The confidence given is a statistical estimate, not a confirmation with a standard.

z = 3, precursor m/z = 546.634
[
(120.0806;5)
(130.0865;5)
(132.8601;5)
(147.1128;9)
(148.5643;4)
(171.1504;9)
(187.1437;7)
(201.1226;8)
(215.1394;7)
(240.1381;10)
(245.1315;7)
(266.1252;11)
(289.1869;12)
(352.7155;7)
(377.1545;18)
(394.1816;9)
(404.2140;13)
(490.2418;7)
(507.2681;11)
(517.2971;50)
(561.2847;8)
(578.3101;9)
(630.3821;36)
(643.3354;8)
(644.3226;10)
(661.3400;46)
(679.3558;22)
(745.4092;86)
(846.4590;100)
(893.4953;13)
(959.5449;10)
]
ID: QHQIATLTDLLDAAK (very strong)
Formula: C71H120N20O24
Matched intensity: 87%
Precursor neutral mass: 1636.880 Da
Peak labels:
846.46	y8
745.41	y7
517.30	y5
661.34	b6-H2O
630.38	y6
679.36	b6
377.15	b3-NH3
404.21	y4
289.19	y3
266.13	b2
507.27	b4
959.54	y9
578.31	b5
147.11	y1
394.18	b3
201.12	y2-NH3
561.28	b5-NH3
490.24	b4-NH3
215.14	internal TL
245.13	b4-H2O^2+
187.14	internal TL-CO
130.09	y1-NH3

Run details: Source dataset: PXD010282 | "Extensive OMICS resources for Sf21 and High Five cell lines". Organisms in this study: Spodoptera frugiperda and Trichoplusia ni. Sample details: strain: High Five; material: cells; extract: tryptic peptides, high pH reversed-phase prefractionated; method: MaxQuant Andromeda peak list, HCD FTMS. Enzyme used for proteolysis: trypsin. Peaks come from MaxQuant's processed lists, in which most multiply charged fragments are given as 1+.